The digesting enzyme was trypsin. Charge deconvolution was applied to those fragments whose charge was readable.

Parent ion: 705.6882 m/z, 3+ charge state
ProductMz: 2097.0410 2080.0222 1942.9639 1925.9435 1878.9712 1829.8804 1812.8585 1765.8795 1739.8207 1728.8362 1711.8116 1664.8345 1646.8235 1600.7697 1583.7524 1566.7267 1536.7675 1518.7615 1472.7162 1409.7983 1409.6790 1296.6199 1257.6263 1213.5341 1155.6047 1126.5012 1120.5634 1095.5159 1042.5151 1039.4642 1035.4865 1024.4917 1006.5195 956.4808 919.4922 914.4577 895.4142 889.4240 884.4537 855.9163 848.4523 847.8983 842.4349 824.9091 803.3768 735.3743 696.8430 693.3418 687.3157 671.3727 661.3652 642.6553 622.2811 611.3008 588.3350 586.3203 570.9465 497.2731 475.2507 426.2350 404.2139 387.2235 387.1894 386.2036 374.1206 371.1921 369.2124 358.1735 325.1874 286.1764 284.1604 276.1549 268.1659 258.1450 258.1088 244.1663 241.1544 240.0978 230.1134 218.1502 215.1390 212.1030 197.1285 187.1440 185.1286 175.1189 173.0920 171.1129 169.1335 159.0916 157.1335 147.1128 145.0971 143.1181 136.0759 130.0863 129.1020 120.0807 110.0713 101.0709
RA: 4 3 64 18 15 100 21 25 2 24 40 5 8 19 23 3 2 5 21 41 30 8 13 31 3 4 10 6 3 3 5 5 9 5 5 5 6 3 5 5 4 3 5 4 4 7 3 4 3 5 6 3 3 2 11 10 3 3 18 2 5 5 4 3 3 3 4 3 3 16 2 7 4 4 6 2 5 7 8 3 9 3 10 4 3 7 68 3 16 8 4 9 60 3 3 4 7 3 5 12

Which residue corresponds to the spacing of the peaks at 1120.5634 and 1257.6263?
The two peaks differ by 137.0629; this matches histidine (H), residue mass 137.0589.

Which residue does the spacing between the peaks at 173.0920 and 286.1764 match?
The difference is 113.0844, which corresponds to leucine or isoleucine (L/I), residue mass 113.0841.

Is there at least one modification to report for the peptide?
Yes, as follows: oxidation on M14.

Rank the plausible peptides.
TALTQQSQHNSALM(ox)IAQEK [secure, 99%]

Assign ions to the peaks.
101.0709	immonium Q
110.0713	immonium H
129.1020	y1-H2O
130.0863	y1-NH3
145.0971	a2
147.1128	y1
157.1335	int(AL-CO)
173.0920	b2
185.1286	int(AL)
187.1440	int(LT-CO)
197.1285	int(LT-H2O)
212.1030	int(TQ-H2O)
215.1390	int(LT)
230.1134	int(TQ)
240.0978	int(QE-H2O)
258.1088	int(QE)
258.1450	y2-H2O
268.1659	b3-H2O
276.1549	y2
286.1764	b3
358.1735	int(TQQ)
369.2124	b4-H2O
386.2036	y3-H2O
387.1894	y3-NH3
387.2235	b4
404.2139	y3
475.2507	y4
497.2731	b5-H2O
588.3350	y5
671.3727	y6-CH4SO
693.3418	y12++
735.3743	y6
848.4523	y7
855.9163	y15-H2O++
919.4922	y8
1006.5195	y9
1120.5634	y10
1257.6263	y11
1472.7162	y13
1536.7675	y14-CH4SO
1583.7524	y14-NH3
1600.7697	y14
1664.8345	y15-CH4SO
1728.8362	y15
1765.8795	y16-CH4SO
1812.8585	y16-NH3
1829.8804	y16
1878.9712	y17-CH4SO
1925.9435	y17-NH3
1942.9639	y17